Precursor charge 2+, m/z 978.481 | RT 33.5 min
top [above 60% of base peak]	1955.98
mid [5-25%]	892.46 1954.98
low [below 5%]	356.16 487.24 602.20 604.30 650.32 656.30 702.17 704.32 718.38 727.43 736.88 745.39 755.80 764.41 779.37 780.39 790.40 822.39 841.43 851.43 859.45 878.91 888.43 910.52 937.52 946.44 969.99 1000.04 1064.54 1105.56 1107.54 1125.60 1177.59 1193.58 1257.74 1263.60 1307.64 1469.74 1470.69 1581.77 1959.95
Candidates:
1. STGLQYLEGGVASGFNEVK | 0.90
Theoretical neutral mass: 1954.9636 Da; Explained intensity: 73%; Bond coverage: 8 of 18; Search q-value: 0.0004; Residues the ladder does not order: S1-Q5, G9-V11, G14-N16, E17-K19
Matched peaks: 487.24 b5; 650.32 b6; 745.39 b7-18; 780.39 y7; 790.40 y15-18^2; 851.43 y8; 892.46 b8; 969.99 precursor-17^2; 1064.54 y11; 1105.56 b11; 1193.58 y12; 1263.60 b13; 1469.74 y14; 1581.77 b16; 1955.98 precursor

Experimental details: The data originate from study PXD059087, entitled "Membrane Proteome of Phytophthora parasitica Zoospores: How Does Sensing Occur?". The sample was sourced from Phytophthora nicotianae. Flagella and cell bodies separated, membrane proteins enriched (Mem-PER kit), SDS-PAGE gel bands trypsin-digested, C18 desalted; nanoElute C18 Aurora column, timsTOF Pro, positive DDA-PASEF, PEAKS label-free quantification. Conditions of this sample: material: zoospore flagella membrane fraction; time: zoospore stage; medium: V8 liquid medium, then 2% water agar for 7 days, zoospores released in water; extract: membrane-enriched (Mem-PER), SDS-PAGE gel band in-gel tryptic digest. Enzyme used for proteolysis: trypsin. Spectrometer: timsTOF Pro.